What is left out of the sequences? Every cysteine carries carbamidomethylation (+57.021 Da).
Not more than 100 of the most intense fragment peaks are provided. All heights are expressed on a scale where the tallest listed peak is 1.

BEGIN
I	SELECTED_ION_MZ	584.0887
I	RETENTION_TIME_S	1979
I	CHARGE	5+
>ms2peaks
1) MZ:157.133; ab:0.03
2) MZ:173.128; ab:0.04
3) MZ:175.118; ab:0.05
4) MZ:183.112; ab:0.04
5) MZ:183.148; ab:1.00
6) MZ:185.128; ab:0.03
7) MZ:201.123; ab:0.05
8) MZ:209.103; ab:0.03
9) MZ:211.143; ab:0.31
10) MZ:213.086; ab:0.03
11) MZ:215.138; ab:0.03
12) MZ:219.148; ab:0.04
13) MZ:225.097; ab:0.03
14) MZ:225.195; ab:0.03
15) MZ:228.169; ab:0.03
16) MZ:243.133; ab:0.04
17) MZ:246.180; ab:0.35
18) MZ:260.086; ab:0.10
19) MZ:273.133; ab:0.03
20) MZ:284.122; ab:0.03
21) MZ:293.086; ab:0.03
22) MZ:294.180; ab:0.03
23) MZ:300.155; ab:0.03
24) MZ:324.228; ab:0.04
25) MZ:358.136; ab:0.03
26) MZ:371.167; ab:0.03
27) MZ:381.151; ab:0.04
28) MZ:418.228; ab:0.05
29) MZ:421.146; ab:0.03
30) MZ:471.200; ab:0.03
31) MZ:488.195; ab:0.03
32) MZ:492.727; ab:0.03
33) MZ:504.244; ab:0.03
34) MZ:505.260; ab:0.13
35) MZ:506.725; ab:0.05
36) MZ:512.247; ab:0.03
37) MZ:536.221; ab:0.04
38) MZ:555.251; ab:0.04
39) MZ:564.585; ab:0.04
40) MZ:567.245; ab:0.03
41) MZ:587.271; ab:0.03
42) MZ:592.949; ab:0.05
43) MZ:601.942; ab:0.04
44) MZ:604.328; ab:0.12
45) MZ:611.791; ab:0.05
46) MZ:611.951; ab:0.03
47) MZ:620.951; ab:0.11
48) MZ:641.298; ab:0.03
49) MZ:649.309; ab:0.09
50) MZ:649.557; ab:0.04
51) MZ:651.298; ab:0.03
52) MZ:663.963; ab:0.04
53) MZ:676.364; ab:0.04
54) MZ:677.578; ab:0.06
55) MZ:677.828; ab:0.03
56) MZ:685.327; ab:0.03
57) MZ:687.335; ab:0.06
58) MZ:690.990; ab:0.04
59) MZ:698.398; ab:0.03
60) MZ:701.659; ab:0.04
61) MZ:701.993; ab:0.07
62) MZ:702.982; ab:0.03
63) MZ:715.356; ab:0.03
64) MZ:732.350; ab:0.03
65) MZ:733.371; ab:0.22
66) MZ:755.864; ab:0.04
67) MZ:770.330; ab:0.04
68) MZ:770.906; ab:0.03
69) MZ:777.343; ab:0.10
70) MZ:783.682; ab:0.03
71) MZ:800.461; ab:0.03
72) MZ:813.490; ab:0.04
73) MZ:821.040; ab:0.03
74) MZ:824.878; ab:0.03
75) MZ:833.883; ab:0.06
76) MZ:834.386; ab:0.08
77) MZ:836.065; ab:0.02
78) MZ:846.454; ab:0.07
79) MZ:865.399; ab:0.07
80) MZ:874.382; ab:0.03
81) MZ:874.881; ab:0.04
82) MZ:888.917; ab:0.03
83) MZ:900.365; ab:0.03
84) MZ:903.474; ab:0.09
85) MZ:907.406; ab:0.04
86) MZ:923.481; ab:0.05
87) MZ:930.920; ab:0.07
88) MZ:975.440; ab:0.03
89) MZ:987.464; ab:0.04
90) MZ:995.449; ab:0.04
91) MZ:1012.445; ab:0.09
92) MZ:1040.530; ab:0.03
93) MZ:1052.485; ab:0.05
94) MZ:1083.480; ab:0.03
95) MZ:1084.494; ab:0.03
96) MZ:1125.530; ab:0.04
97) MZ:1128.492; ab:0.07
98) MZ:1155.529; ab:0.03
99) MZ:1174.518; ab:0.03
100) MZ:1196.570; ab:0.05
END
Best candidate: [Delta:H(2)C(2)]-ALLSSSHHYAEIAHFADHGIEVSGDVK (prob. 85%)
Modified residues: an acetaldehyde adduct on the N-terminus; Calculated mass: 2915.4202 Da; Intensity explained: 54%; Bonds covered: 15 of 26; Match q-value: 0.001; Source protein: Dihydrolipoyl dehydrogenase (Fjoh_2133, A5FI10); Position in protein: 52-78
Peaks accounted for:
| m/z | ion |
|---|---|
| 183.148 | a2 |
| 246.180 | y2 |
| 211.143 | b2 |
| 733.371 | y7 |
| 505.260 | y5 |
| 604.328 | y6 |
| 260.086 | internal-SGD |
| 903.474 | y9 |
| 846.454 | y8 |
| 687.335 | y13++ |
| 418.228 | y4 |
| 611.791 | b11++ |
| 201.123 | internal-LS |
| 324.228 | b3 |
| 755.864 | y14++ |
| 690.990 | b19+++ |
| 173.128 | internal-LS-CO |
| 243.133 | internal-EI |
| 183.112 | internal-LS-H2O |
| 381.151 | internal-ADHG |
| 471.200 | internal-HFAD |
| 715.356 | y7-H2O |
| 209.103 | internal-AH |
| 157.133 | internal-IA-CO |
| 185.128 | internal-IA |
| 504.244 | y14+++ |
| 732.350 | y20+++ |
| 215.138 | internal-EI-CO |
| 228.169 | y2-H2O |
| 300.155 | internal-GIE |
| 225.097 | internal-SH |
| 1040.530 | y10 |
| 836.065 | y23+++ |

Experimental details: Sample species: Flavobacterium johnsoniae UW101. Conditions of this sample: strain: UW101; material: soluble fraction; extract: SDS-PAGE gel bands, trypsin digest. Protease used: trypsin. Spectrometer: Orbitrap Fusion Lumos.